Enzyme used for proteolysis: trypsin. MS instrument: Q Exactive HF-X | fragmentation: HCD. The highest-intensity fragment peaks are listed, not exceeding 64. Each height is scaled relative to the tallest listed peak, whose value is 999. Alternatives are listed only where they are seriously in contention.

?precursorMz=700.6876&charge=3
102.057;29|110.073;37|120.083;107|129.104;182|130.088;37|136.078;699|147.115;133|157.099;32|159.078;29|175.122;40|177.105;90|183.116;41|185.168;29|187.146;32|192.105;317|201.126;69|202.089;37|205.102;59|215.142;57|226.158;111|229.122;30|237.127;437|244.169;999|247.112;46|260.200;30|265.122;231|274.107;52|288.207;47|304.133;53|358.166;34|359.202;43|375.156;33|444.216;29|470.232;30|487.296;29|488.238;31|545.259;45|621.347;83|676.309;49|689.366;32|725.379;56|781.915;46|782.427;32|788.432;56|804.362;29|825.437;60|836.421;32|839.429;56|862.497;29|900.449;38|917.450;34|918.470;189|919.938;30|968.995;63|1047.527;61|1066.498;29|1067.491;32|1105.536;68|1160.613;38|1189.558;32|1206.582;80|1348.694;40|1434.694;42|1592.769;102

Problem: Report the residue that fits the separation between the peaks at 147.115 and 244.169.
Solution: The gap is 97.054, which matches proline (P), residue mass 97.053.

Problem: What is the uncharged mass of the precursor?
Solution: M = (m/z − 1.00728) × 3 = 2099.041 Da.

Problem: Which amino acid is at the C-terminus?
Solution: K, lysine.

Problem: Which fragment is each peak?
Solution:
m/z 147.12: y1
m/z 244.17: y2
m/z 359.20: y3
m/z 487.30: y4
m/z 788.43: y7
m/z 1047.53: y9
m/z 1160.61: y10
m/z 1348.69: y12
m/z 725.38: y13²⁺
m/z 781.92: y14²⁺
m/z 839.43: y15²⁺
m/z 918.47: y17²⁺
m/z 969.00: y18²⁺
m/z 265.12: b2
m/z 129.10: y1-H2O
m/z 130.09: y1-NH3
m/z 226.16: y2-H2O
m/z 247.11: b2-H2O
m/z 304.13: b3-H2O
m/z 919.94: b17-H2O²⁺
m/z 237.13: a2
m/z 159.08: int(TG)
m/z 187.15: int(LT-CO)
m/z 201.13: int(DL-CO)
m/z 215.14: int(LT)
m/z 229.12: int(DL)
m/z 274.11: int(GTD)
m/z 375.16: int(TGTD)
m/z 444.22: int(AEKD)
m/z 470.23: int(EKDP)
m/z 102.06: immonium E
m/z 136.08: immonium Y

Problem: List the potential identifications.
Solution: {"YTGTDLTSTLQMTAEKDPK": "99%"}

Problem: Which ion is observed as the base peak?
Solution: m/z 244.169 is labelled y2, which refers to the last 2 residues (PK), charge 1+.

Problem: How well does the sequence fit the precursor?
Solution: Computed m/z 700.6770, giving +15.1 ppm error.

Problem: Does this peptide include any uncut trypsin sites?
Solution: 1; cleavage was missed after K16.

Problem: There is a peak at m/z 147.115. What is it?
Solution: That's y1 at m/z 147.115, in other words the last residue (K), charge 1+.